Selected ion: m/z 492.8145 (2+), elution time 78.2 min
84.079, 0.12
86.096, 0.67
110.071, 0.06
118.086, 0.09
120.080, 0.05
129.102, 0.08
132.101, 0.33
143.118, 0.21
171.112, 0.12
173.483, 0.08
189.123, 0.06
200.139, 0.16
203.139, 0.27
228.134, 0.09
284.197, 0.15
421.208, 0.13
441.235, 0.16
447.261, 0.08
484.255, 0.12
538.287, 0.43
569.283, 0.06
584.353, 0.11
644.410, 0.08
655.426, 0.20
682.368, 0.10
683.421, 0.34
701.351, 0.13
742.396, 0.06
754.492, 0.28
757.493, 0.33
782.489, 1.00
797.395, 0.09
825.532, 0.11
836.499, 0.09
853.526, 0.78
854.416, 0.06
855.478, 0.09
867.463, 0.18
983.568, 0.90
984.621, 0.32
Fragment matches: y1 = 132.101 | y2 = 203.139 | y6 = 644.410 | y7 = 757.493 | b2 = 228.134 | b5 = 584.353 | b6 = 683.421 | b7 = 782.489 | b8 = 853.526 | y3-H2O = 284.197 | b8-NH3 = 836.499 | a2 = 200.139 | a6 = 655.426 | a7 = 754.492 | a8 = 825.532 | p = 984.621 | imm. L/I = 86.096
Proposed peptide: NLLRSVVAL
Assignment confidence: 99%
Alternative assignments: none
Modified residues: none | Molecular formula: C44H81N13O12 | Calculated monoisotopic mass: 983.6128 Da | Share of listed intensity explained: 60% | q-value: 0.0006 | Taxon: Homo sapiens | Residues whose order the peaks leave open: N1-L2, R4-S5
Probable second peptide in the scan: GLHNFIDGL (2+, m/z 493.26): b2 = 171.112 | y2 = 189.123 | b5 = 569.283 | b6 = 682.368 | b7 = 797.395 | b8 = 854.416

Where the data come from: Sample source (organism): Homo sapiens. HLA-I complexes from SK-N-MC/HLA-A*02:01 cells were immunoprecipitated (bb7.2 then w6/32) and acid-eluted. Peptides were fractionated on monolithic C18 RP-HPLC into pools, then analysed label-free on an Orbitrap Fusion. Protease digestion: not performed. Data acquired on Orbitrap Fusion.